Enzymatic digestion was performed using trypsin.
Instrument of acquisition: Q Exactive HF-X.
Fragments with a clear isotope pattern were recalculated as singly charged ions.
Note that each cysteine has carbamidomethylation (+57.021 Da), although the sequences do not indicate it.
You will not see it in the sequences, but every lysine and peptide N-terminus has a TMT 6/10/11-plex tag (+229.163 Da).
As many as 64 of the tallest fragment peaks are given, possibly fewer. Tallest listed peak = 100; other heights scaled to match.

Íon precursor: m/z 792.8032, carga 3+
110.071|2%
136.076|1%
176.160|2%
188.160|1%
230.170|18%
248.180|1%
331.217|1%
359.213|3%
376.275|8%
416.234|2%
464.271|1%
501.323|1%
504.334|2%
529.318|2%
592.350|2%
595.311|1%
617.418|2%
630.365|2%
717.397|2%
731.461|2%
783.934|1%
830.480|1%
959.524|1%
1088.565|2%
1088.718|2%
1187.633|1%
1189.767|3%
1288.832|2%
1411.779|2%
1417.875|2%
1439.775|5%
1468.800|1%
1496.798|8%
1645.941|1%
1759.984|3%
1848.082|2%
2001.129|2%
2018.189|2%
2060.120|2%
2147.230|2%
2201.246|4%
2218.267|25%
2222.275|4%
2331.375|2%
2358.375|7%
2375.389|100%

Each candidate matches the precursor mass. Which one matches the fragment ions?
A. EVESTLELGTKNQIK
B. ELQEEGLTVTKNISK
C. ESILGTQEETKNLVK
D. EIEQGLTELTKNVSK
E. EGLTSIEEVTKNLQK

E
Matches (b and y ions) = 11 for A, 5 for B, 5 for C, 4 for D and 22 for E.

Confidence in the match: firm
Peak identities:
y1+	376.275
y2+	504.334
y3+	617.418
y4+	731.461
y5+	1088.718
y6+	1189.767
y7+	1288.832
y8+	1417.875
y12+	1848.082
y14+	2018.189
b1+	359.213
b2+	416.234
b3+	529.318
b4+	630.365
b5+	717.397
b6+	830.480
b7+	959.524
b8+	1088.565
b9+	1187.633
b11+	1645.941
b12+	1759.984
b14+	2001.129
a1+	331.217
a3+	501.323
intact tag	230.170